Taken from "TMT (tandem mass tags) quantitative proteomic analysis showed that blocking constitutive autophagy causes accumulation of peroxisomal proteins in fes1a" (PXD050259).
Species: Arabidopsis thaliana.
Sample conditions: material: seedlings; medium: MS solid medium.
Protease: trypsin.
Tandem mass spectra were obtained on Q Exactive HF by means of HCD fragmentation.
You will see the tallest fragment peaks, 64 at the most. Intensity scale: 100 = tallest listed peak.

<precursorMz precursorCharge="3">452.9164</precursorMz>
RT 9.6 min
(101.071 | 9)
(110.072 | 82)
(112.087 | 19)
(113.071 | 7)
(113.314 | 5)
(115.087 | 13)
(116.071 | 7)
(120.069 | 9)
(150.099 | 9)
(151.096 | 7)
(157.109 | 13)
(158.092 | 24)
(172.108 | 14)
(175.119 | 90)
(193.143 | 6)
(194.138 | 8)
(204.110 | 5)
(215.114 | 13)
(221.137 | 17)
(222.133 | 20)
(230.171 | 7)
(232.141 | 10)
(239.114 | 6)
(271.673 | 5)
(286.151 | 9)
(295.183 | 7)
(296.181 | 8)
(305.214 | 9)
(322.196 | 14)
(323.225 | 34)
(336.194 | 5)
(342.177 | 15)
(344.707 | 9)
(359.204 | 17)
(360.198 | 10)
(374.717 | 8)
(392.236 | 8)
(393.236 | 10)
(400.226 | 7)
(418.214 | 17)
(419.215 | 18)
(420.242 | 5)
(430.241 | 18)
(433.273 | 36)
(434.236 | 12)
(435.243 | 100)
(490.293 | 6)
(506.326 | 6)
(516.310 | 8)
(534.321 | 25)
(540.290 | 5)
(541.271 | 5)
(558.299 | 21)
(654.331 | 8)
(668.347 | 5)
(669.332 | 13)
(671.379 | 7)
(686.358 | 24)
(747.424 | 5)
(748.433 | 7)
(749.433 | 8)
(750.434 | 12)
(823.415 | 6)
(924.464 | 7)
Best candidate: [+304.2071]-QTHQQAPSR
Estimated probability: 0.99
Modified residues: a TMTpro tag on the N-terminus
Formula: C50[13C]7H94N18[15N]2O18
Bonds covered: 7 of 8
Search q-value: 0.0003
Residues the ladder does not order: P7-S8
Fragment annotation: 101.071 imm. Q | 110.072 imm. H | 112.087 imm. R-NH3 | 157.109 y1-H2O+ | 158.092 y1-NH3+ | 175.119 y1+ | 239.114 int TH | 305.214 intact tag | 336.194 b3++ | 342.177 y3-NH3+ | 359.204 y3+ | 400.226 b4++ | 430.241 y4+ | 433.273 b1+ | 506.326 a2+ | 516.310 b2-H2O+ | 534.321 b2+ | 540.290 y5-H2O+ | 541.271 y5-NH3+ | 558.299 y5+ | 668.347 y6-H2O+ | 669.332 y6-NH3+ | 671.379 b3+ | 686.358 y6+ | 823.415 y7+ | 924.464 y8+